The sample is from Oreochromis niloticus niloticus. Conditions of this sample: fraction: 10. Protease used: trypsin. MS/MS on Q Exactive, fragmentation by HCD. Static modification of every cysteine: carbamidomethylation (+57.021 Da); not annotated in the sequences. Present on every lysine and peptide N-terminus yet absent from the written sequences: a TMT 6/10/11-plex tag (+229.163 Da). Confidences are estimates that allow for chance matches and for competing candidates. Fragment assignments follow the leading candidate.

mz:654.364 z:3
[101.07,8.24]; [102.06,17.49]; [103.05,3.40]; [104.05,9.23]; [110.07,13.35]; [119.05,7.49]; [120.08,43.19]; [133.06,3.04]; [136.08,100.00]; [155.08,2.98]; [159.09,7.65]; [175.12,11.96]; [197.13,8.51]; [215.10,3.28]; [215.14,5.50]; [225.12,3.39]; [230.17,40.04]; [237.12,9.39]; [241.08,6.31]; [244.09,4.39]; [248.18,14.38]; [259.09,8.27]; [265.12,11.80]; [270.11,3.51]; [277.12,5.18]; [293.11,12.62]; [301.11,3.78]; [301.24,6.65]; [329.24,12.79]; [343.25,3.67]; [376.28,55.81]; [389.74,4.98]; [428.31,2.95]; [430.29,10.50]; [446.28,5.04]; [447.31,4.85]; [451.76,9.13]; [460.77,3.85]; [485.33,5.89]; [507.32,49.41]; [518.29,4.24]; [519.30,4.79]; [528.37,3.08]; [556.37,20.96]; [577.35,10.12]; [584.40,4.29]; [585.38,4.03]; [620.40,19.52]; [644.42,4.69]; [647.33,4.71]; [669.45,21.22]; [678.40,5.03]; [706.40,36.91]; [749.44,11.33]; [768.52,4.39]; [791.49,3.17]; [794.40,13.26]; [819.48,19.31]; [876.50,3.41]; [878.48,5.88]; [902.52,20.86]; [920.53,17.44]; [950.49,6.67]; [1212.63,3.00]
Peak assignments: [(376.28, "y1+ +K"), (507.32, "y2+ +M"), (620.40, "y3+ +L"), (749.44, "y4+ +E"), (878.48, "y5+ +E"), (329.24, "b1+ +V"), (430.29, "b2+ +T"), (577.35, "b3+ +F"), (706.40, "b4+ +E"), (819.48, "b5+ +L"), (920.53, "b6+ +T"), (1212.63, "b8+ +YE"), (902.52, "b6-H2O+"), (301.24, "a1+"), (678.40, "a4+"), (791.49, "a5+"), (197.13, "LT-H2O internal"), (215.14, "LT internal"), (237.12, "TY-CO internal"), (241.08, "EE-H2O internal"), (259.09, "EE internal"), (265.12, "TY internal"), (277.12, "FE internal"), (293.11, "YE internal"), (102.06, "E immonium"), (104.05, "M immonium"), (120.08, "F immonium"), (136.08, "Y immonium"), (230.17, "intact tag")]
Sequence: VTFELTYEELMK (very strong, 99%)
PTMs: only the fixed ones; Formula: C85[13C]8H147N15[15N]2O26S; Share of listed intensity explained: 71%; Bond coverage: 11 of 11; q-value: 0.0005; Neutral mass: 1960.070 Da; Order not fixed by the main ion series: none